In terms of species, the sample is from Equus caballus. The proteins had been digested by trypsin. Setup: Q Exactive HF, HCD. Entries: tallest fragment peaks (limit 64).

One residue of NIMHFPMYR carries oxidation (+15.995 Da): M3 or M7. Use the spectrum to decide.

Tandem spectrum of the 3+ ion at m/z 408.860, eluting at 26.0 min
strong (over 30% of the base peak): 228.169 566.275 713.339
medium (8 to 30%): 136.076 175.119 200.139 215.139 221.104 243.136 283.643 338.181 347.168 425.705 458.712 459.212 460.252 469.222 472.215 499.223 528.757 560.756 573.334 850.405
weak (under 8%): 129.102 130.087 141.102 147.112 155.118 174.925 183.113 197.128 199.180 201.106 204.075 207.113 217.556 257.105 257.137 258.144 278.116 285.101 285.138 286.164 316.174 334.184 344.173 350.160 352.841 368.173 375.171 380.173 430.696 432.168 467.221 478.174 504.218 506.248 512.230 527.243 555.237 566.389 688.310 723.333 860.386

It is M3, and not M7, that fits y3 at 469.222, y4 at 566.275 and y5 at 713.339. Assigned site M3: NIM[+15.9949]HFPMYR.

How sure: 0.99
Ions assigned:
136.076 → imm(Y)
175.119 → y1
200.139 → a2
257.105 → internal M[+15.9949]H-28
283.643 → y4^2+
285.101 → internal M[+15.9949]H
338.181 → y2
375.171 → b3
425.705 → y6^2+
432.168 → internal M[+15.9949]HF
467.221 → y7-64^2+
469.222 → y3
499.223 → y7^2+
512.230 → b4
566.275 → y4
713.339 → y5
850.405 → y6